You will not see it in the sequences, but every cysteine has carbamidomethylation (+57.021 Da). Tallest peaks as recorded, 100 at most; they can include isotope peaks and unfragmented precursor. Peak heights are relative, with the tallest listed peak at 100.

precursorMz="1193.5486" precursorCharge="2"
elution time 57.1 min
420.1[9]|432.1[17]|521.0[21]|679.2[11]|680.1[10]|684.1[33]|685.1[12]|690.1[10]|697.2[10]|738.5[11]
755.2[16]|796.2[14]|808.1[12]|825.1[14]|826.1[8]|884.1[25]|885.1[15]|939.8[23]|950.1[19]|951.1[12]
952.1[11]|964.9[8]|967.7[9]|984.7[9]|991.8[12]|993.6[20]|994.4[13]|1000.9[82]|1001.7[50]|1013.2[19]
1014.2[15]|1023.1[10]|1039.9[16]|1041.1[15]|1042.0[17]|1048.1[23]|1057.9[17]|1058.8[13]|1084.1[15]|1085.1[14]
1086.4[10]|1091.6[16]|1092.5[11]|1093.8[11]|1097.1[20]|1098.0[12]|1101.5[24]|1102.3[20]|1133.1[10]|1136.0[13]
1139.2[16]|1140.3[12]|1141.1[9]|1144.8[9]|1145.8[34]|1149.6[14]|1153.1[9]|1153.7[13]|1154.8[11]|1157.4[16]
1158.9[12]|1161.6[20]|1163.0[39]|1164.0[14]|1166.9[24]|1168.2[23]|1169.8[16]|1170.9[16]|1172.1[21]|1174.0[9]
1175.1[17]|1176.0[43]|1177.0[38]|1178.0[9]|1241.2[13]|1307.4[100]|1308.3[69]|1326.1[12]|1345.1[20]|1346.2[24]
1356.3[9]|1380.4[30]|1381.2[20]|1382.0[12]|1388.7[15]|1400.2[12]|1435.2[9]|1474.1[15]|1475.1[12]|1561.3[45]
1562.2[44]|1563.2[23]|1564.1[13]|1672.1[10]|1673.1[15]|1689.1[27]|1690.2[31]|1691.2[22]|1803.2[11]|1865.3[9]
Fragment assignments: 420.1 -> y3 | 521.0 -> y4 | 684.1 -> y5 | 755.2 -> y6 | 884.1 -> y7 | 1013.2 -> y8 | 1084.1 -> y9 | 1561.3 -> y13 | 1000.9 -> y17++ | 1057.9 -> y18++ | 1101.5 -> y19++ | 697.2 -> b7 | 825.1 -> b8 | 679.2 -> b7-H2O | 808.1 -> b8-NH3 | 685.1 -> y5 M+1 | 826.1 -> b8 M+1 | 885.1 -> y7 M+1 | 1014.2 -> y8 M+1 | 1562.2 -> y13 M+1
Likeliest peptide: ALSNPTLQSECTAEEAYTWSK
Confidence in the match: 0.99
Also possible: none found
Modifications: only the fixed ones
Formula: C102H156N26O38S
Mass error: +1.3 ppm
Bonds covered: 12 of 20
Peptide ends: one end was not made by the enzyme

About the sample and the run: The protease used was trypsin. Method used for fragmentation: CID. Low-resolution MS/MS; allow 0.5 m/z on fragment masses.